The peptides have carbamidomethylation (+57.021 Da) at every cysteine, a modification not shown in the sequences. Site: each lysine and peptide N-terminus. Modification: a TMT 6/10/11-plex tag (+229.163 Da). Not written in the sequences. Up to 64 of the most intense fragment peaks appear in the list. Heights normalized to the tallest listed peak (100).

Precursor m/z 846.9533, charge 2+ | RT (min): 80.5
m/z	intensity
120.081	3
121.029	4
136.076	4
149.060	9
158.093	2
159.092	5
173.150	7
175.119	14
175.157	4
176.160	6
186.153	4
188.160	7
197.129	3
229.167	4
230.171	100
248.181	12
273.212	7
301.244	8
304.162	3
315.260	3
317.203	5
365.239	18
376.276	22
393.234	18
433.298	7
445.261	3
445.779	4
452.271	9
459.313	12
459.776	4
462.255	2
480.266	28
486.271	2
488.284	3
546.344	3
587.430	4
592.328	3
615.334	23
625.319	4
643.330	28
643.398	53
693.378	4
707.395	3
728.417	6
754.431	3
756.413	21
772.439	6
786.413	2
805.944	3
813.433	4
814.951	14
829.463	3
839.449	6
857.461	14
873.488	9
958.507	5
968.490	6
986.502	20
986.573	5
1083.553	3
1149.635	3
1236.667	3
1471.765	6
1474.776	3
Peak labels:
| m/z | ion |
|---|---|
| 376.276 | y1 +K |
| 707.395 | y4 +PSM[+15.9949] |
| 393.234 | b1 +Y |
| 480.266 | b2 +S |
| 643.330 | b3 +Y |
| 756.413 | b4 +L |
| 857.461 | b5 +T |
| 986.502 | b6 +E |
| 1083.553 | b7 +P |
| 459.313 | y2-CH4SO |
| 546.344 | y3-CH4SO |
| 592.328 | y3-H2O |
| 643.398 | y4-CH4SO |
| 772.439 | y5-CH4SO |
| 873.488 | y6-CH4SO |
| 986.573 | y7-CH4SO |
| 1149.635 | y8-CH4SO |
| 1236.667 | y9-CH4SO |
| 462.255 | b2-H2O |
| 625.319 | b3-H2O |
| 839.449 | b5-H2O |
| 968.490 | b6-H2O |
| 365.239 | a1 |
| 452.271 | a2 |
| 615.334 | a3 |
| 728.417 | a4 |
| 829.463 | a5 |
| 958.507 | a6 |
| 814.951 | prec-CH4SO(2+) |
| 136.076 | Imm-Y |
| 230.171 | cleaved tag |
Candidate sequences:
1) YSYLTEPSM[+15.9949]K, 0.99
Calculated mass: 1691.8846 Da
Error: +4.4 ppm
Backbone bonds with an ion: 8 of 9
Stretches of unproven order: S8-M9

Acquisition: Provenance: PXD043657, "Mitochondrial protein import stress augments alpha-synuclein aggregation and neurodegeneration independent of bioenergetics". Sample origin: Mus musculus. Mouse model of Parkinson disease expressing A53T alpha-synuclein was compared with the same model carrying a mild mitochondrial protein import clogger (Ant1 mutant). Detergent-insoluble fractions of spinal cord were analysed by TMT proteomics to find co-aggregating mitochondrial proteins. Conditions of this sample: material: spinal cord, Triton X-100 insoluble fraction; extract: 0.5% Triton X-100 insoluble fraction. Protein digestion was performed with trypsin. Measurements were performed with Orbitrap Fusion Lumos as the instrument.